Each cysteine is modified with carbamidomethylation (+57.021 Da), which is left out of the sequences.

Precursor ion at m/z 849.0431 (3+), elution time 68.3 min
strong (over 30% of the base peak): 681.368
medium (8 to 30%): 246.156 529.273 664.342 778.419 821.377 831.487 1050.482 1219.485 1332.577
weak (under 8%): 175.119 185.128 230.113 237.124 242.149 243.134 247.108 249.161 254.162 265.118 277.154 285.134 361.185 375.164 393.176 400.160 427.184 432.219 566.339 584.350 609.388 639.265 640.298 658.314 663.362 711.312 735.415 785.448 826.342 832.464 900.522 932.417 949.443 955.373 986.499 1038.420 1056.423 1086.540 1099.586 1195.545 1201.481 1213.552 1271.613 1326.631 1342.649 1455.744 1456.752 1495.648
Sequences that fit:
1. FHDPVDDETYLYTQYEPADAR [very strong]
Modifications: none
Chemical formula: C114H157N27O40
Mass error: -0.3 ppm
Matched intensity: 51%
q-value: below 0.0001
Protein: Aminopeptidase N (pepN, A0AAD3X676)
Residues: 112-132
Residues the ladder does not order: F1-H2, P4-D6
Marked peaks: y1 (175.119); y2 (246.156); y3 (361.185); y4 (432.219); y5 (529.273); y6 (658.314); y7 (821.377); y8 (949.443); y9 (1050.482); y10 (1213.552); y11 (1326.631); b2 (285.134); b3 (400.160); b6 (711.312); b7 (826.342); b8 (955.373); b9 (1056.423); b10 (1219.485); b11 (1332.577); b12 (1495.648); y6-H2O (640.298); y8-NH3 (932.417); y10-H2O (1195.545); b9-H2O (1038.420); b10-H2O (1201.481); internal TQ (230.113); internal TY-CO (237.124); internal TY-H2O (247.108); internal YL-CO (249.161); internal TY (265.118); internal YL (277.154); internal YTQ-H2O (375.164); internal YTQ (393.176); internal DPVD (427.184)

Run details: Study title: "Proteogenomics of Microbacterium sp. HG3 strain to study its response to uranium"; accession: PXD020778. Source organism: Microbacterium sp. Experimental condition: strain: HG3. The protease used was trypsin. Run on Q Exactive HF.